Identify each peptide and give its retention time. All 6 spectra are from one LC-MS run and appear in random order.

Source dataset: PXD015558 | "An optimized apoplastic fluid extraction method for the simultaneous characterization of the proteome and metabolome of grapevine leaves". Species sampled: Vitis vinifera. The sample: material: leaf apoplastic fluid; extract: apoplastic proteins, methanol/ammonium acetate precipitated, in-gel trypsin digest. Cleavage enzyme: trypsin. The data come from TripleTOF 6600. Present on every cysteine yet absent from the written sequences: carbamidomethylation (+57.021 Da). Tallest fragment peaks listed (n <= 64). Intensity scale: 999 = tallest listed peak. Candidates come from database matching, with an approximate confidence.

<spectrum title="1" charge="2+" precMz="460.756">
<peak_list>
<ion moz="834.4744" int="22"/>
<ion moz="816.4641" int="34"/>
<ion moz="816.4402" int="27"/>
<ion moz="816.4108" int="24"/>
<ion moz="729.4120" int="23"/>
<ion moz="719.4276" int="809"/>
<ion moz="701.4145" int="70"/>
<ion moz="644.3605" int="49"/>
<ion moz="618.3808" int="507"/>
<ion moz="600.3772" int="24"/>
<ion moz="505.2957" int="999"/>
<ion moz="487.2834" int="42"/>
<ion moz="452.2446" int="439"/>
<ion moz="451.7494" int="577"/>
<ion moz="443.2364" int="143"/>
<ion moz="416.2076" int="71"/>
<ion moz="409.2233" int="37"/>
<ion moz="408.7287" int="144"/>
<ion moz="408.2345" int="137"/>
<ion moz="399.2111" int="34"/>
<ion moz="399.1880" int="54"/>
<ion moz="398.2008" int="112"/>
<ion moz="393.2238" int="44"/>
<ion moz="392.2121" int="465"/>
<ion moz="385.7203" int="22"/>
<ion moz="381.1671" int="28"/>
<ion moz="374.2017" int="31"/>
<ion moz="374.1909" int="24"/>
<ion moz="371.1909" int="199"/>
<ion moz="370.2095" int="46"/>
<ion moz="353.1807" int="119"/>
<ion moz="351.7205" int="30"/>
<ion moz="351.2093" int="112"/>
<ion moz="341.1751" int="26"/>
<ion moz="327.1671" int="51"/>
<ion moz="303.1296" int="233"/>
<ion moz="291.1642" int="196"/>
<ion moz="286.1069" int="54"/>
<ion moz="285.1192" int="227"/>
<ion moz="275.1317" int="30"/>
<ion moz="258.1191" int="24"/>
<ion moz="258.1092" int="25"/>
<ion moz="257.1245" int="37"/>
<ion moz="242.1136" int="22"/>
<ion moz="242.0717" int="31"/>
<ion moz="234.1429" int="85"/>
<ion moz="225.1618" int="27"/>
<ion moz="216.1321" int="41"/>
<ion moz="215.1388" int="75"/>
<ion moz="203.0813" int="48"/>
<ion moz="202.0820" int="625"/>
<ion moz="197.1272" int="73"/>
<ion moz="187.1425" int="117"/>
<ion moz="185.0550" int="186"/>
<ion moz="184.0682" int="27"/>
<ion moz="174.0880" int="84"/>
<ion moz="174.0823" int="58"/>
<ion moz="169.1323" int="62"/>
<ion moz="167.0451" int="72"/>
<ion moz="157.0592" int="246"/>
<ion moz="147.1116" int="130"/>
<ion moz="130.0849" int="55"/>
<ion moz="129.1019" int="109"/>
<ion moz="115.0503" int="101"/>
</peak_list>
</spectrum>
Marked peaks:
y5 505.2957
y7 719.4276
b2 202.0820
prec-H2O^2 451.7494
y6 618.3808
y4 392.2121
prec-NH3^2 452.2446
b3 303.1296
b3-H2O 285.1192
y3 291.1642
b2-NH3 185.0550
y8-NH3^2 408.7287
y8-H2O^2 408.2345
y1 147.1116
internal TI-CO 187.1425
y7-H2O^2 351.2093
b4-H2O 398.2008
y1-H2O 129.1019
y2 234.1429
a2 174.0880
internal TI 215.1388
internal TI-H2O 197.1272
b4 416.2076
y7-H2O 701.4145
y1-NH3 130.0849
b3-NH3 286.1069
b4-NH3 399.1880
b2 M+1 203.0813
y5-H2O 487.2834
y2-H2O 216.1321
y8-NH3^2 M+1 409.2233
b4-H2O M+1 399.2111
y4-H2O 374.2017
a3 275.1317
y8-NH3 816.4402
b2-H2O 184.0682
y6-H2O 600.3772
Putative IDs:
1. SNTIITGSK 99%
Recorded at 17.0 min

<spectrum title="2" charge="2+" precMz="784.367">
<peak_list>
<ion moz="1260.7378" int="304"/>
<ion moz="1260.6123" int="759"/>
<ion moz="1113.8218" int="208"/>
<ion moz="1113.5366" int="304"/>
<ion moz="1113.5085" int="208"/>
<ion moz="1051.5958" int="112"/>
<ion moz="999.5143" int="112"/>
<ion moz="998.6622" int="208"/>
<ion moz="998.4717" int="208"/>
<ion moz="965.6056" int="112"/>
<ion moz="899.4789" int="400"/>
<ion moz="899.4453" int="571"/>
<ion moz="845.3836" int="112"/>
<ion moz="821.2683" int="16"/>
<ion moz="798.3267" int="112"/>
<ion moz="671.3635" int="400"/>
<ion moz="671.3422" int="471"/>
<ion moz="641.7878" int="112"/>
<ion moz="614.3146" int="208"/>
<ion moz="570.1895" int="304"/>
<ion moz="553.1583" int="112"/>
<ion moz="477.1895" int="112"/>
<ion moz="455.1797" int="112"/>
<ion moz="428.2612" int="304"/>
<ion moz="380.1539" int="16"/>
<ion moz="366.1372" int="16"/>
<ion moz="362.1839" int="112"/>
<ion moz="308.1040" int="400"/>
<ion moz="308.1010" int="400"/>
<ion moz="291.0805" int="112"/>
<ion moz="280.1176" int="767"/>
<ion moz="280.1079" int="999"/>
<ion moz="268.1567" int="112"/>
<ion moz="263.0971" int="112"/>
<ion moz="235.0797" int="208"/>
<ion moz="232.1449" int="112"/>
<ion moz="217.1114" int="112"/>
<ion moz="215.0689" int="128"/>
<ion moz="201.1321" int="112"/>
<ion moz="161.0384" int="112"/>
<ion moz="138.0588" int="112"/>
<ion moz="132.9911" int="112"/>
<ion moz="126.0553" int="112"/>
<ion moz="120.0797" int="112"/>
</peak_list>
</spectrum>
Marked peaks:
a2 280.1079
y12 1260.6123
y9 899.4453
y7 671.3422
b2 308.1040
y4 428.2612
b4 570.1895
y11 1113.5366
y6 614.3146
imm. F 120.0797
y2 232.1449
internal FD 263.0971
b3 455.1797
internal FDVD 477.1895
Putative IDs:
1. CFFDVDIGGEPVGR 99%
Recorded at 51.2 min

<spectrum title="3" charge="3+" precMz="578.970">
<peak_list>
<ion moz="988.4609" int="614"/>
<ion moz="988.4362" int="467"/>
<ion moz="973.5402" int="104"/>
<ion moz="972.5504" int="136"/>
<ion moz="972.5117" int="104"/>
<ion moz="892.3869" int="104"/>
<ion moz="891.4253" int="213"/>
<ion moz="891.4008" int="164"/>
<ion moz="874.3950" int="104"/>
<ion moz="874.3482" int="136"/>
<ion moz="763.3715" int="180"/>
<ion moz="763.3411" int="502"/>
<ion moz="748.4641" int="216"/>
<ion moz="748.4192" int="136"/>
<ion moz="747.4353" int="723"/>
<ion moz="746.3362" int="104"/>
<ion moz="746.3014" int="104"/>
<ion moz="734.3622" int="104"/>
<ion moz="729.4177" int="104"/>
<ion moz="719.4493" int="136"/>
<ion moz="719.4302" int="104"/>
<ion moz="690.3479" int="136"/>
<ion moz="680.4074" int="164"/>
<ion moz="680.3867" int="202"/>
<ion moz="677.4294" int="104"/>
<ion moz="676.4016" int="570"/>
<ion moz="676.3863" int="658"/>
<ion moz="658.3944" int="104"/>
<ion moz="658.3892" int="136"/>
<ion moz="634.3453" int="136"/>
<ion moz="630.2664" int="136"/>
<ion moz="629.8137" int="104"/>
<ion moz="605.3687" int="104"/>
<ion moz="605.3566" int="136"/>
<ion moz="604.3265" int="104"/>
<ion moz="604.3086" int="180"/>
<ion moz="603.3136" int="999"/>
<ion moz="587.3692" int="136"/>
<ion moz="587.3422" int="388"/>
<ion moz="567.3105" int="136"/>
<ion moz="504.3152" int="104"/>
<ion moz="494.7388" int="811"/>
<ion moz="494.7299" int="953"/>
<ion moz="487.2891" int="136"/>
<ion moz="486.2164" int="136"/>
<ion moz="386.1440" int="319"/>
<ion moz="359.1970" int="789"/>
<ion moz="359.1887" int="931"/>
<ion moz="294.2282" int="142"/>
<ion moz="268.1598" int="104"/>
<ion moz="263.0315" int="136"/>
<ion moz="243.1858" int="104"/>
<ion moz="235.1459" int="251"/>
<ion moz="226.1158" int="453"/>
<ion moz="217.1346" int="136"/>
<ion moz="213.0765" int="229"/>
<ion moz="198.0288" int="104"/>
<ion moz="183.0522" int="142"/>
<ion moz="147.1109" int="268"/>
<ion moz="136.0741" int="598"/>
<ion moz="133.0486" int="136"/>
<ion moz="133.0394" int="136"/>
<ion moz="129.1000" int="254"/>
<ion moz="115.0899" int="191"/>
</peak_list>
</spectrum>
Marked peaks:
y5 603.3136
y8^2 494.7299
y3 359.1887
b7 747.4353
y8 988.4609
imm. Y 136.0741
b6 676.4016
y6 763.3411
internal PQ 226.1158
internal PQC 386.1440
y1 147.1109
y1-H2O 129.1000
y5 M+1 604.3086
y7 891.4008
imm. C(cam) 133.0394
y8-NH3^2 486.2164
b4-NH3 487.2891
internal PQCPF 630.2664
a7 719.4493
b9 972.5504
b4 504.3152
y5 M+1 604.3265
b5 605.3687
b6-H2O 658.3944
b7-H2O 729.4177
b9 M+1 973.5402
Putative IDs:
1. KVYLTAAPQCPFPDK 99%
Recorded at 33.0 min

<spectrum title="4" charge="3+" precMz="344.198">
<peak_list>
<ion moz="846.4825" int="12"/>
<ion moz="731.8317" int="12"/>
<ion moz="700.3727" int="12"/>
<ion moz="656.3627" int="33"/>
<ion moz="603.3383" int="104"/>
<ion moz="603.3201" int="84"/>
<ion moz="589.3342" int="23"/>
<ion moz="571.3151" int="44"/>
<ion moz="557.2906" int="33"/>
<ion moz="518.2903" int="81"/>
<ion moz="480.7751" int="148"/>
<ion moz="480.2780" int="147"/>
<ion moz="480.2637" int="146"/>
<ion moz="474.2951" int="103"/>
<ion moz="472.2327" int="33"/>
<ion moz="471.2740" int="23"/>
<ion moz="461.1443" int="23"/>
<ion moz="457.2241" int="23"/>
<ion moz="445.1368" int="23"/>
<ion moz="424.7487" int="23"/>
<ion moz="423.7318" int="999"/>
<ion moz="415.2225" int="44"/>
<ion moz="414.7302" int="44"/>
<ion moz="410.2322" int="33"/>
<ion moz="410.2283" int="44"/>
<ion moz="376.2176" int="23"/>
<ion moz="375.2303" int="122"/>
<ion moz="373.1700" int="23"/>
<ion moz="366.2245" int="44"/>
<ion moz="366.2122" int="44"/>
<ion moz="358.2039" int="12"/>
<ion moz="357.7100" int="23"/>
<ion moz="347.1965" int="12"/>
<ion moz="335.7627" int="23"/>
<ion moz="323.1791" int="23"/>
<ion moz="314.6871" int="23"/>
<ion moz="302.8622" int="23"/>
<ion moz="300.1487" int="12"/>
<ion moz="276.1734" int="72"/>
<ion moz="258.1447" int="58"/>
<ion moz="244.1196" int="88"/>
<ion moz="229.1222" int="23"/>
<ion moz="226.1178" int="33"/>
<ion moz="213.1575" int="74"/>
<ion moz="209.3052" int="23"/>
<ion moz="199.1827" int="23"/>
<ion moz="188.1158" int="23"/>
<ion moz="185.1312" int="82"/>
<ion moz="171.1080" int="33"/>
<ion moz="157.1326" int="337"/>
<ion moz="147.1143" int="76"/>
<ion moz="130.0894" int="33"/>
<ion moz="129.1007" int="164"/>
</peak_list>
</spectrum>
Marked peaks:
y7^2 423.7318
a2 157.1326
y1-H2O 129.1007
y8^2 M+1 480.7751
y8^2 480.2780
y3 375.2303
y5 603.3383
y4 474.2951
b2 185.1312
y1 147.1143
y2-H2O 258.1447
y6^2 366.2245
y7-H2O^2 414.7302
y7-NH3^2 415.2225
y1-NH3 130.0894
b4-H2O 410.2322
b5 557.2906
b6 656.3627
y3^2 188.1158
internal ID 229.1222
y6-NH3^2 357.7100
internal DKE 373.1700
y8-H2O^2 471.2740
b3 300.1487
y3-NH3 358.2039
y7 846.4825
Putative IDs:
1. AIDKEVVEK 99%
Recorded at 15.8 min

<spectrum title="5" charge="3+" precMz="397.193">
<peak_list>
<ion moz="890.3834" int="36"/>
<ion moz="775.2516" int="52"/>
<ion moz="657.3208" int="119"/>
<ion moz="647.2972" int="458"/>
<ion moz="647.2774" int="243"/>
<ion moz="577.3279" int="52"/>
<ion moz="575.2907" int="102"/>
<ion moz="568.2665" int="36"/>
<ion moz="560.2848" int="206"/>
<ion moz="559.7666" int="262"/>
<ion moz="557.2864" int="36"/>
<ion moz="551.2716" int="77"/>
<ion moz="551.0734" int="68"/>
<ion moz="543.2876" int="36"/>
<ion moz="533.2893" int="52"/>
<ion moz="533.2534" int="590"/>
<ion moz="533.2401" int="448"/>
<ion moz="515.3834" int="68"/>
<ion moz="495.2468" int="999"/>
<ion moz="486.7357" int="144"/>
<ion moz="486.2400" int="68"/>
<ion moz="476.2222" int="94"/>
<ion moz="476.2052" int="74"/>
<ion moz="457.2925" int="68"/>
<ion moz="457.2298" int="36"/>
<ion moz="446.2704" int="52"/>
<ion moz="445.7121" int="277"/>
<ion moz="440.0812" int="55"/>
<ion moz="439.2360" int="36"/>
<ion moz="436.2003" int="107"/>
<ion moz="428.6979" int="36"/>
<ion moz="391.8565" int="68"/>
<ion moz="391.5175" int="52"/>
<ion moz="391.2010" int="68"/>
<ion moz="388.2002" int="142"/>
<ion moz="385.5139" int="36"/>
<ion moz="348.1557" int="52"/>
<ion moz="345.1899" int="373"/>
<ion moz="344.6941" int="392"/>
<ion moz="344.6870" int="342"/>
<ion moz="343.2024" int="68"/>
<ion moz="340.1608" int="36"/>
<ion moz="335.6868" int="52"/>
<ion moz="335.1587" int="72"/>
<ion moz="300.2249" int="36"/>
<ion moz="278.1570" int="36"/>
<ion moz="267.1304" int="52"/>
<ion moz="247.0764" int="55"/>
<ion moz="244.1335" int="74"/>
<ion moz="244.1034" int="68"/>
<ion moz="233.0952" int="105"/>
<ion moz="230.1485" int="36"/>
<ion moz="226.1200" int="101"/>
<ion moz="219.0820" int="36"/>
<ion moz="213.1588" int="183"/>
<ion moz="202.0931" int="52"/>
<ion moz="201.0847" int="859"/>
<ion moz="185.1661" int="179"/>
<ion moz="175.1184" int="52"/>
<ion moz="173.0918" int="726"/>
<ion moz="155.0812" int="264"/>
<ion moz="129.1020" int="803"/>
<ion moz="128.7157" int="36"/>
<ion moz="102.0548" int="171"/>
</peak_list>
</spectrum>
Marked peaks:
y8^2 495.2468
b2 201.0847
a2 173.0918
y4 533.2534
y5 647.2972
y7^2 445.7121
y9^2 559.7666
imm. E 102.0548
y8-NH3^2 486.7357
y6^2 388.2002
b6 657.3208
y3 436.2003
internal DK 244.1335
y2 335.1587
internal VDK 343.2024
prec-NH3^3 M+1 391.8565
y8-H2O^2 486.2400
y1 175.1184
y4^2 267.1304
prec-NH3^3 391.5175
b5 543.2876
Putative IDs:
1. AEVDKNPTCR 99%
Recorded at 13.2 min

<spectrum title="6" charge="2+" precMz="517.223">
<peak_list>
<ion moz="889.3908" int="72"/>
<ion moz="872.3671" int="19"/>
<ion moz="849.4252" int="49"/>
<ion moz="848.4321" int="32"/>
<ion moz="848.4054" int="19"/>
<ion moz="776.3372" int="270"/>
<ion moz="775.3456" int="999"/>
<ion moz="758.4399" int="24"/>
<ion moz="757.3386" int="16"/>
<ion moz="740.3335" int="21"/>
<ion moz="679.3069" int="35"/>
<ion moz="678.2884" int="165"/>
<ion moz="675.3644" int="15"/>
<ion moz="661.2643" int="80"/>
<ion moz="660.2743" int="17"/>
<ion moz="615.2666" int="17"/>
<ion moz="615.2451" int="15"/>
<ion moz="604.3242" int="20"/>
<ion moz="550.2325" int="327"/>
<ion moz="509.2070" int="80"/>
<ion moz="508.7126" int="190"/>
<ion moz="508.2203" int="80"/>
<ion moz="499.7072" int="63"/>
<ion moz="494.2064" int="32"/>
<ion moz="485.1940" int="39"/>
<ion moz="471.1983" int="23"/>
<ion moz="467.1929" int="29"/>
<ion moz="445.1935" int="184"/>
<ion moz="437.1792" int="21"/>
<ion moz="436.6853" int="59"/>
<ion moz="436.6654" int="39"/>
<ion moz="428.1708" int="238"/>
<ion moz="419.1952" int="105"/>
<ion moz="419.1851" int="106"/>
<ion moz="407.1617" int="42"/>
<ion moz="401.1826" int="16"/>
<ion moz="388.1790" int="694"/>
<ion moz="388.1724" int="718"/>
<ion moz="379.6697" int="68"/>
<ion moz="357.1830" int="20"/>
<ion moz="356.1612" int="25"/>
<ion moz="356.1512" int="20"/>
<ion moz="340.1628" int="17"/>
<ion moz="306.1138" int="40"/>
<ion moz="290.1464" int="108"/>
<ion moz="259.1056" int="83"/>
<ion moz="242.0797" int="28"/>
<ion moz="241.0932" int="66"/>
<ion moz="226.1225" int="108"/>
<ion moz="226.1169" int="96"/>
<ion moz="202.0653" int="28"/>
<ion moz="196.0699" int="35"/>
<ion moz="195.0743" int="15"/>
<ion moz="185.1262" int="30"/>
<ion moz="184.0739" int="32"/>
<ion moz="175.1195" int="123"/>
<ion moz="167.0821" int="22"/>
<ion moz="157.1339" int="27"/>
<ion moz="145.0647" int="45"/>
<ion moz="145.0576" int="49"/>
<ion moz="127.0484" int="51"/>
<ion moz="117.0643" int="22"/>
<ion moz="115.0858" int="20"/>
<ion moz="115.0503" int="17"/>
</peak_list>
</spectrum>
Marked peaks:
y6 775.3456
y6^2 388.1724
y4 550.2325
y6 M+1 776.3372
prec-NH3^2 508.7126
y7^2 445.1935
y5 678.2884
y1 175.1195
y2 290.1464
y3 419.1851
internal PQ 226.1169
b3 259.1056
prec-H2O^2 508.2203
prec-NH3^2 M+1 509.2070
y5-NH3 661.2643
y7 889.3908
y6-NH3^2 379.6697
b3-H2O 241.0932
y7-NH3^2 436.6853
b2-H2O 127.0484
b2 145.0576
b5-NH3 467.1929
b3-NH3 242.0797
b4 356.1612
internal NPQM 471.1983
a2 117.0643
y7-NH3^2 M+1 437.1792
y7-NH3 872.3671
internal NPQ 340.1628
y5-H2O 660.2743
y6-H2O 757.3386
y3-H2O 401.1826
b6 615.2451
Putative IDs:
1. GSNPQMEDR 99%
Recorded at 13.7 min